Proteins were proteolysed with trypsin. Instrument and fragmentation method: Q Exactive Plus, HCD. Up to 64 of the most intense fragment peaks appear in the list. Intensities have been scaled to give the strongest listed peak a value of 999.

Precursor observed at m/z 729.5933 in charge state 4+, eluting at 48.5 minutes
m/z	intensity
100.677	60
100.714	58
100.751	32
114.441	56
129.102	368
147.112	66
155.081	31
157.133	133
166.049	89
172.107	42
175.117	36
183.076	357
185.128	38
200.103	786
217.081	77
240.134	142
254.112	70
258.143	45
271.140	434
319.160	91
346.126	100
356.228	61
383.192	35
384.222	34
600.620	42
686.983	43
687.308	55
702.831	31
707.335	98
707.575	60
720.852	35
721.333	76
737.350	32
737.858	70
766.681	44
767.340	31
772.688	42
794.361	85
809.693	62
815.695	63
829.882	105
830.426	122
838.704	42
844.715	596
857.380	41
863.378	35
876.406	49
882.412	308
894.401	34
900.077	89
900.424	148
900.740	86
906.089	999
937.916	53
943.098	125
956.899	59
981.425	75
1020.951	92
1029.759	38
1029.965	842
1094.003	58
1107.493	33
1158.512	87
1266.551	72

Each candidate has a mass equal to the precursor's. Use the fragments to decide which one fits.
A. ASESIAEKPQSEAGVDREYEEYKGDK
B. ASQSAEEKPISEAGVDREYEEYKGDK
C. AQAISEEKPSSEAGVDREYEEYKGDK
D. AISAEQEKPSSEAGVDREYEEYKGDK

C, which is AQAISEEKPSSEAGVDREYEEYKGDK. Matching the b and y ions to the spectrum gives 6 for A, 6 for B, 19 for C and 12 for D.

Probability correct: 99%
Peak annotations:
- y1, 147.112
- y3, 319.160
- y13++, 794.361
- y14++, 829.882
- y15++, 894.401
- y16++, 937.916
- y17++, 981.425
- y18++, 1029.965
- y18+++, 686.983
- y19++, 1094.003
- y20++, 1158.512
- y20+++, 772.688
- y21+++, 815.695
- y22++, 1266.551
- y22+++, 844.715
- y23+++, 882.412
- y24+++, 906.089
- b2, 200.103
- b3, 271.140
- b4, 384.222
- y1-H2O, 129.102
- y6-H2O, 721.333
- y18-H2O++, 1020.951
- b2-NH3, 183.076
- b3-NH3, 254.112
- a2, 172.107
- a4, 356.228
- int. AI-CO, 157.133
- int. AI, 185.128
- int. SE, 217.081
- int. EK-H2O, 240.134
- int. EK, 258.143